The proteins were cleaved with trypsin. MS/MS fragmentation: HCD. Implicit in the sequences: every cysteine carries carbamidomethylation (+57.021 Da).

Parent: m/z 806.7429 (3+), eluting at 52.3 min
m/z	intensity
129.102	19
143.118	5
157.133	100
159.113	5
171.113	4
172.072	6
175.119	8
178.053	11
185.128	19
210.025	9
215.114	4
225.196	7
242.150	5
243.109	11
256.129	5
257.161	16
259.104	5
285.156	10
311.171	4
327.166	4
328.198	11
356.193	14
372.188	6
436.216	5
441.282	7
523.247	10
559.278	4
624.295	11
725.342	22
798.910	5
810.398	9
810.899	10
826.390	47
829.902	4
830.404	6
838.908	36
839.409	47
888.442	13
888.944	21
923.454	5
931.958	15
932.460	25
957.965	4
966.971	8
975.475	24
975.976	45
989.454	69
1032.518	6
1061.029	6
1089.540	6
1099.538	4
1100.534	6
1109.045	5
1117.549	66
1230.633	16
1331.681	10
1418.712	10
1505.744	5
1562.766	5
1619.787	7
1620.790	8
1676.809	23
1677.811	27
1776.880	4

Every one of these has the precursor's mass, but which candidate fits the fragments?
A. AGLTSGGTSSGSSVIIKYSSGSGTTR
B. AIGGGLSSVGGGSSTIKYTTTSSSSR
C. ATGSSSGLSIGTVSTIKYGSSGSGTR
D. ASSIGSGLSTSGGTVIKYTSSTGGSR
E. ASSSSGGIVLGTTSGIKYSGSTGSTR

Final answer: B, AIGGGLSSVGGGSSTIKYTTTSSSSR. Ion matches (b and y): 2 for A, 24 for B, 1 for C, 1 for D and 1 for E.

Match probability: 99%
Fragment annotation:
157.133,a2+
989.454,y9+
1117.549,y10+
839.409,y17++ M+1
826.390,y8+
975.976,y20++ M+1
838.908,y17++
1677.811,y17+ M+1
932.460,y19++ M+1
975.475,y20++
1676.809,y17+
725.342,y7+
888.944,y18++ M+1
185.128,b2+
1230.633,y11+
931.958,y19++
356.193,b5+
888.442,y18++
624.295,y6+
328.198,a5+
810.899,y16++ M+1
1331.681,y12+
523.247,y5+
285.156,int. IGGG
1418.712,y13+
810.398,y16++
175.119,y1+
1620.790,y16+ M+1
1619.787,y16+
172.072,int. GGG
830.404,y17-H2O++ M+1
1562.766,y15+
143.118,int. IG-CO
436.216,y4+
259.104,int. GGGS
1109.045,y24-NH3++
242.150,b3+
1505.744,y14+
829.902,y17-H2O++
559.278,y10++
1099.538,y10-H2O+
171.113,int. IG